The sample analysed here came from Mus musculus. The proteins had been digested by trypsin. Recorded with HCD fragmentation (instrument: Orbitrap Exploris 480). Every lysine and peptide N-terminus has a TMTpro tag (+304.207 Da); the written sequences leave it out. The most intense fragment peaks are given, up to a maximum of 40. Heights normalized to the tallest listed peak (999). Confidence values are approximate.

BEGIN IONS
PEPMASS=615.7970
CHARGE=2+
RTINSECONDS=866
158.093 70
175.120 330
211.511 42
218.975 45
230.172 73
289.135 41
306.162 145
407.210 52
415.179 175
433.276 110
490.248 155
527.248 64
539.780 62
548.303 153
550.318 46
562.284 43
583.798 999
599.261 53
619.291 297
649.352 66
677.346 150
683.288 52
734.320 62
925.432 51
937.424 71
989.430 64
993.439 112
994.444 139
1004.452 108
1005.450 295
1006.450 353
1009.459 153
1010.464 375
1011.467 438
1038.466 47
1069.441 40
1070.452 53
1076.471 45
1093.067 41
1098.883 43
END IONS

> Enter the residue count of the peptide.
Residue count: 7.

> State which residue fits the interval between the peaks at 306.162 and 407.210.
Peak-to-peak difference 101.048; matches threonine (T), residue mass 101.048.

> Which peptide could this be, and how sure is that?
#1 QDEM(ox)TMR [very high, 99%]

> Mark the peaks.
158.09 y1-17 | 175.12 y1 | 289.14 y2-17 | 306.16 y2 | 407.21 y3 | 433.28 b1 | 490.25 y4-64 | 548.30 b2 | 583.80 p-64(2+) | 619.29 y5-64 | 649.35 a3 | 677.35 b3 | 683.29 y5 | 734.32 y6-64 | 925.43 b5 | 1038.47 b6-18

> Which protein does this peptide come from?
L-fucose kinase (Fcsk, Q7TMC8), residues 768 to 774; number of other genes with the same peptide: 1.

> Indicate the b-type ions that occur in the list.
b1, b2, b3 and b5.